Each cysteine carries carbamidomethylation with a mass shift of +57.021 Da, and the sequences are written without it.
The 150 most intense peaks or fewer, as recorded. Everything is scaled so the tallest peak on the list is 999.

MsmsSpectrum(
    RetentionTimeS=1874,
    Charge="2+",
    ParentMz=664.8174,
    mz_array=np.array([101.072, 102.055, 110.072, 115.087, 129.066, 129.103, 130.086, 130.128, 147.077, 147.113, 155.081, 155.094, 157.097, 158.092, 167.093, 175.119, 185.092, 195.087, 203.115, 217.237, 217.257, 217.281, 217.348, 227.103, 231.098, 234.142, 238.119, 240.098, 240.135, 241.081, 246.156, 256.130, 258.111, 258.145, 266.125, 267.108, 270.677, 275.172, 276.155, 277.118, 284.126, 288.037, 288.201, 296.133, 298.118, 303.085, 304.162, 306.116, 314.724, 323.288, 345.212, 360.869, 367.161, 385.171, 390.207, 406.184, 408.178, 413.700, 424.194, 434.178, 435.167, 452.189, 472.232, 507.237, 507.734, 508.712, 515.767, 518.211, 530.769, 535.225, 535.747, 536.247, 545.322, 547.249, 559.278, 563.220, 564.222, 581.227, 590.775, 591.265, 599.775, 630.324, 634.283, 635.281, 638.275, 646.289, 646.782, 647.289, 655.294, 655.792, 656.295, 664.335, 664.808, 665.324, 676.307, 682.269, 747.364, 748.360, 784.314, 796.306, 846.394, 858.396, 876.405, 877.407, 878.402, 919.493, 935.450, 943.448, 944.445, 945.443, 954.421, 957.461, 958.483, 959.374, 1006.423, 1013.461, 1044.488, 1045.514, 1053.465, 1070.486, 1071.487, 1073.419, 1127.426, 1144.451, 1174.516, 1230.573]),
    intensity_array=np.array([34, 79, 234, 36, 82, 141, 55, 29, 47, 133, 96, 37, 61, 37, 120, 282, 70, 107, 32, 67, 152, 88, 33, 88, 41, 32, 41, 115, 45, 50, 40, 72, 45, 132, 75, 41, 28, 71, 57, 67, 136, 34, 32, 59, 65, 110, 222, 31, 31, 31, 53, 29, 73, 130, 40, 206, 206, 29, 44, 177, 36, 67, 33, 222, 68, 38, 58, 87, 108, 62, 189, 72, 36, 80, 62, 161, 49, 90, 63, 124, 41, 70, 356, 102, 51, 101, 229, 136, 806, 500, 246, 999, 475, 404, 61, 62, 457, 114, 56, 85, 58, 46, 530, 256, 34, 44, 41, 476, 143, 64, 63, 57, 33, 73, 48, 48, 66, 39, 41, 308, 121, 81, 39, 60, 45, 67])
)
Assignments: 101.07 (imm. Q) | 102.06 (imm. E) | 110.07 (imm. H) | 129.10 (y(1)-H2O) | 130.09 (y(1)-NH3) | 147.11 (y(1)) | 258.15 (y(2)-H2O) | 266.13 (b(2)) | 276.16 (y(2)) | 545.32 (y(5)) | 784.31 (b(7)) | 935.45 (y(9)) | 954.42 (b(9)) | 1045.51 (y(10)-H2O) | 1053.47 (b(10))
Peptide call: HQQMSGDVAVEK, probability 90%
Modifications: none; Precursor mass error: +0.9 ppm; Bond coverage: 6 of 11; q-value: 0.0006; Organism: Homo sapiens; Neutral mass: 1327.620 Da

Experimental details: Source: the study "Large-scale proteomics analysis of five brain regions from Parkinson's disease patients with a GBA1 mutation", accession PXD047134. Species of origin: Homo sapiens. Recorded for this sample: material: brain tissue; clinical group: idiopathic Parkinson's disease. enzyme=trypsin. Setup: Q Exactive HF, HCD.